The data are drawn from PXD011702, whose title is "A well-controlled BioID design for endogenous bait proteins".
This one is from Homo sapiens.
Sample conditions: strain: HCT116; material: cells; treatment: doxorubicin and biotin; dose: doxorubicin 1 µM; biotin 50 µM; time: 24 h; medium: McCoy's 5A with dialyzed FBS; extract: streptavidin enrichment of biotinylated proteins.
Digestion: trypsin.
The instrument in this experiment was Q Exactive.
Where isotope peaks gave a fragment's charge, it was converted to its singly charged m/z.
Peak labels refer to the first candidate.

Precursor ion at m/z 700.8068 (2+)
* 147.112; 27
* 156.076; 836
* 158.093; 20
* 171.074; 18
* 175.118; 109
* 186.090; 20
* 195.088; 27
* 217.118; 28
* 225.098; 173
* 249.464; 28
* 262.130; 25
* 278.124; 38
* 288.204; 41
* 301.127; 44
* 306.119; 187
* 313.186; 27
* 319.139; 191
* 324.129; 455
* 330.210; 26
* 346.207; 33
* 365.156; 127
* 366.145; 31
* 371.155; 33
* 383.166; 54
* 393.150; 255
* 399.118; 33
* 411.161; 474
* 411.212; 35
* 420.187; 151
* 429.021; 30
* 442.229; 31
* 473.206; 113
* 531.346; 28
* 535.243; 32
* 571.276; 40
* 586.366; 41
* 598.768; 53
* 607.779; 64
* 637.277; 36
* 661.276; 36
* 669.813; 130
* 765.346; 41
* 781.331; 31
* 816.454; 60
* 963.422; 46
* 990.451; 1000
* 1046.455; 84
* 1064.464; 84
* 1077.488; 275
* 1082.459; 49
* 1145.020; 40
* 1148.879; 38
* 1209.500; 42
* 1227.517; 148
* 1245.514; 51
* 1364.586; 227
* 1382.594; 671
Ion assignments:
| m/z | ion |
|---|---|
| 156.076 | y1 +H |
| 319.139 | y2 +Y |
| 420.187 | y3 +T |
| 990.451 | y9 |
| 1077.488 | y10 +S |
| 607.779 | y11(2+) +H |
| 324.129 | b3 +EGH |
| 411.161 | b4 +S |
| 301.127 | y2-H2O |
| 598.768 | y11-H2O(2+) |
| 306.119 | b3-H2O |
| 393.150 | b4-H2O |
| 963.422 | b10-H2O |
| 1064.464 | b11-H2O |
| 1227.517 | b12-H2O |
| 383.166 | a4 |
| 195.088 | int GH |
| 225.098 | int HS |
| 371.155 | int SPEG |
Candidate: EGHSPEGSTVTYH
Certainty: almost certain, 99%
Alternative assignments: -
Formula: C59H85N17O23; Mass error: -1.0 ppm; Matched intensity: 64%; Bond coverage: 6 of 12; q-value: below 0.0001; Species: Homo sapiens; Cleavage: one end was not made by the enzyme